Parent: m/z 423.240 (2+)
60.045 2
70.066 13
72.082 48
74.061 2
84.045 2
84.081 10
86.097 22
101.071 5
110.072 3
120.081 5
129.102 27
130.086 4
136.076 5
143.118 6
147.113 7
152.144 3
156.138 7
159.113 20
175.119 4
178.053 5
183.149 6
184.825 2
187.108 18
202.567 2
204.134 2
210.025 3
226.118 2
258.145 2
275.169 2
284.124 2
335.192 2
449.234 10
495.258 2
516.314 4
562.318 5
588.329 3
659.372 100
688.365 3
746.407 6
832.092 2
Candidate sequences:
* VSPLNSTK	99%
PTMs: none; Share of listed intensity explained: 79%; Cleavages seen: 6 of 7; Observed mass: 844.465 Da; Order taken from the database: S6-T7
Ion assignments: 659.372 y6, 72.082 Imm-V, 129.102 y1-H2O, 86.097 Imm-L/I, 159.113 a2, 187.108 b2, 70.066 Imm-P, 449.234 y4, 84.081 Imm-K-NH3, 147.113 y1, 746.407 y7, 562.318 y5, 130.086 y1-NH3, 74.061 Imm-T, 60.045 Imm-S, 335.192 y3

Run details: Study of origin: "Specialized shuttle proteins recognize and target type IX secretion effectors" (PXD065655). The biological source of the sample is Flavobacterium johnsoniae. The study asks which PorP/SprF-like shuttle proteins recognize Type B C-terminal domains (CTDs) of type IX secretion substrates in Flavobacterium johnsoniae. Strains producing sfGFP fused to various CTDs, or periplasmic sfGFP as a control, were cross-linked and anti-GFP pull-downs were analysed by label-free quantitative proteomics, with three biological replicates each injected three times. Enzyme: trypsin. The measurements were made on Q Exactive Plus. Where isotope peaks gave a fragment's charge, it was converted to its singly charged m/z.